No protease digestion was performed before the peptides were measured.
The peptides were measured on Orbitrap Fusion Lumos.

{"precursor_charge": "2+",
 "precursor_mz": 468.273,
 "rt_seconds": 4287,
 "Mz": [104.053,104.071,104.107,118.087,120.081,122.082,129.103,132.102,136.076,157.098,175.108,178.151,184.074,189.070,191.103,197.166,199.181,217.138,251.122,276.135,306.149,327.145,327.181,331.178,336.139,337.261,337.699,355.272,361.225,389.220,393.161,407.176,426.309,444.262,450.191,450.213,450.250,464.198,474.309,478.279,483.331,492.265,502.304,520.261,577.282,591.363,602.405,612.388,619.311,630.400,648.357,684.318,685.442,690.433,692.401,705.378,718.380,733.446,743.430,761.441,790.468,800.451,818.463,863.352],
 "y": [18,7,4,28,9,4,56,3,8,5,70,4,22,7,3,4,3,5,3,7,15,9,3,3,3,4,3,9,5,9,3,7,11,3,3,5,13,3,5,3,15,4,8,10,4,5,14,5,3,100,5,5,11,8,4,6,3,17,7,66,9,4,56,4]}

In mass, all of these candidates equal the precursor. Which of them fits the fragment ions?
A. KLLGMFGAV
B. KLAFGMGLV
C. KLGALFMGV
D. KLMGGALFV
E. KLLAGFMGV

E, peptide KLLAGFMGV.

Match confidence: 0.99
What each peak is: y1 = 118.09, y2 = 175.11, y3 = 306.15, b3 = 355.27, b4 = 426.31, b5 = 483.33, b6 = 630.40, b7 = 761.44, b8 = 818.46, y2-H2O = 157.10, b3-H2O = 337.26, b6-H2O = 612.39, b7-H2O = 743.43, b8-H2O = 800.45, a6 = 602.41, a7 = 733.45, a8 = 790.47, internal-MG = 189.07, internal-AGF = 276.14, internal-GFM = 336.14, internal-LAGF = 389.22, internal-GFMG = 393.16, internal-AGFM = 407.18, imm. M = 104.05, imm. F = 120.08